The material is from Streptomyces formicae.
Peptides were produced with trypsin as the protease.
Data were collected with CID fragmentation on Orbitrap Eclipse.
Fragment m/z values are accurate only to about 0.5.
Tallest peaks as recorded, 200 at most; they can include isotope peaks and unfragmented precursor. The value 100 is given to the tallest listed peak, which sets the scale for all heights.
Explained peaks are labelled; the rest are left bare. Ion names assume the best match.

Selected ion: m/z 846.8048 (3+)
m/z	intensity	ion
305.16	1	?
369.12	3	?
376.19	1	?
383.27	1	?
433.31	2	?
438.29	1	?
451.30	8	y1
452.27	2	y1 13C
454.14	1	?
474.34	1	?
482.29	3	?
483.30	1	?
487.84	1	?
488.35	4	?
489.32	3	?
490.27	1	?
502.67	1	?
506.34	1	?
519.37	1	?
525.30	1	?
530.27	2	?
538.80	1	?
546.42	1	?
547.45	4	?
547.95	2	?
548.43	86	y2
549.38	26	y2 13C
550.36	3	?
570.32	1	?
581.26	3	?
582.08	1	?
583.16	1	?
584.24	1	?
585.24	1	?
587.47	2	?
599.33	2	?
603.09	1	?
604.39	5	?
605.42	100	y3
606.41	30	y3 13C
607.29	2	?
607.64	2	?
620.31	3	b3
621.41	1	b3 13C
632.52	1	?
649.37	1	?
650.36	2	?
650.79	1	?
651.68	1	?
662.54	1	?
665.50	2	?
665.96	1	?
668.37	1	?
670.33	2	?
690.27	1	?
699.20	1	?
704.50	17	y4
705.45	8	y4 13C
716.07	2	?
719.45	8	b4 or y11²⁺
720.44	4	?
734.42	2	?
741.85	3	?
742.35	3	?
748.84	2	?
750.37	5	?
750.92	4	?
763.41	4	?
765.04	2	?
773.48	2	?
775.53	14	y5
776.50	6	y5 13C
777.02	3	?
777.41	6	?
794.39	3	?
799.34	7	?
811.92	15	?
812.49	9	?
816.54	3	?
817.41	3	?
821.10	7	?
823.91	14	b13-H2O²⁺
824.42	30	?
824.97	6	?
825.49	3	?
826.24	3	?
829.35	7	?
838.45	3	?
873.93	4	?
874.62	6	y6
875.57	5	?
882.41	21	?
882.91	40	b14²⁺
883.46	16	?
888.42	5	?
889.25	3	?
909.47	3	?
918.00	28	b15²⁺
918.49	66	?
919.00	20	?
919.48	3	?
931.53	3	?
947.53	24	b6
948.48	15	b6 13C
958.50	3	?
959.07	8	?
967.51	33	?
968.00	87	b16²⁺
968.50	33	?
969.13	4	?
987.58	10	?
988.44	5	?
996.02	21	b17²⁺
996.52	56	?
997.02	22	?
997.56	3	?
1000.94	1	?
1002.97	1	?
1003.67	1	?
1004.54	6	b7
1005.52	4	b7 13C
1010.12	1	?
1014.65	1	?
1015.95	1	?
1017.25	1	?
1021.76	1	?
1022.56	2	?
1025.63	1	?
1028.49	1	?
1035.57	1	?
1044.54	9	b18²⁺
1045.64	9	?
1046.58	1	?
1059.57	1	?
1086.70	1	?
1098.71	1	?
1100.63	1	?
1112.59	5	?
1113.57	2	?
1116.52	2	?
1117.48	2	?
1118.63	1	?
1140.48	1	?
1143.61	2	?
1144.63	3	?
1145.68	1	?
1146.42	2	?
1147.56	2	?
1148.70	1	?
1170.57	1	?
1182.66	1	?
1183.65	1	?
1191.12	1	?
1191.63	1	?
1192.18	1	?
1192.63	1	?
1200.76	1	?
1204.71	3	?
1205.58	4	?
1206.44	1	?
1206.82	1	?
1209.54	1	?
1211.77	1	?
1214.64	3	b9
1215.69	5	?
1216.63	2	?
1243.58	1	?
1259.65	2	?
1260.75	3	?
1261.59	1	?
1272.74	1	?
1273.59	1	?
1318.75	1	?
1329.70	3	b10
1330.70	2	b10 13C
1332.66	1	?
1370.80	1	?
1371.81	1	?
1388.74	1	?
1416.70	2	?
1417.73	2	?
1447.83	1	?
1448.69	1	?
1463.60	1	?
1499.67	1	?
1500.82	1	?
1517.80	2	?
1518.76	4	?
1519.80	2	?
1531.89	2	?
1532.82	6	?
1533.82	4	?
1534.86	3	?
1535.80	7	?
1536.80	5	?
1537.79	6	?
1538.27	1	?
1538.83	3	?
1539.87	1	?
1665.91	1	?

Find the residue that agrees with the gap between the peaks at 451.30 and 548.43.
The gap is 97.13, which matches proline (P), residue mass 97.05.

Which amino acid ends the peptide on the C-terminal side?
K, lysine.

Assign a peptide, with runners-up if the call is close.
1) (tmtpro)-AEDVEVGPLDSTFVAVGPK(tmtpro) [99%]

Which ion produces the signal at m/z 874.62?
Ion: y6. m/z: 874.62. Corresponds to the last 6 residues (VAVGPK), charge 1+.

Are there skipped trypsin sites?
None.

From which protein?
UDP-N-acetylmuramoyl-L-alanyl-D-glutamate--2,6-diaminopimelate ligase (murE, A0A291Q6H7), residues 279 to 297.

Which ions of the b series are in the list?
b3, b6, b7, b9, b10, b14, b15, b16, b17 and b18.